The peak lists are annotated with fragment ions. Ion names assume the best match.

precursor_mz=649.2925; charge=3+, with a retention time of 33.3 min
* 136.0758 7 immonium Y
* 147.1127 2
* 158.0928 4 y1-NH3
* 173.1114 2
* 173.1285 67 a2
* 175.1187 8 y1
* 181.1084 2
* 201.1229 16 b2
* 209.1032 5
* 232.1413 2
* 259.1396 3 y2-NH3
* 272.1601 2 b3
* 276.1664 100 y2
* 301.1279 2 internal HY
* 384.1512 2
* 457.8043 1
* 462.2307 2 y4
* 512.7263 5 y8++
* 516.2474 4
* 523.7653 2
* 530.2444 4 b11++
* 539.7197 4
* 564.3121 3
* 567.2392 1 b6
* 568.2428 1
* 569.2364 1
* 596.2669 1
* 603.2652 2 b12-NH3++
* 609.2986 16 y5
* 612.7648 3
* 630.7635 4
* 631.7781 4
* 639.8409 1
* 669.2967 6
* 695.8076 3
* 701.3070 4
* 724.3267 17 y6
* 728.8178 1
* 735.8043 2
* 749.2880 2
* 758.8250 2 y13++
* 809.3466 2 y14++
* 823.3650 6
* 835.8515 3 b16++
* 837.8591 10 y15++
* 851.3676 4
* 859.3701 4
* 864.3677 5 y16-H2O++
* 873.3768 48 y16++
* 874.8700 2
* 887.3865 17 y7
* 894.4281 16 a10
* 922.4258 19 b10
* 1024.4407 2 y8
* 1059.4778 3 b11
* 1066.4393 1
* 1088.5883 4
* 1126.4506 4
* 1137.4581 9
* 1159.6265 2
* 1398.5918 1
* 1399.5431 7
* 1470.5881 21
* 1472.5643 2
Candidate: TVAGTDQAGVHYDFADTR, carrying a sodium ion in place of a proton (+21.982 Da) at an undetermined site
Estimated probability: 90%
Protein match: nitric oxide dioxygenase (SMACR_05696, A0A8S8ZP45)
Protein positions: 342-359

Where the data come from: Sample organism: Sordaria macrospora. Experimental condition: genotype: wild type; medium: SWG medium. The proteins had been digested by trypsin. Spectra were acquired by HCD fragmentation; the instrument was Q Exactive HF.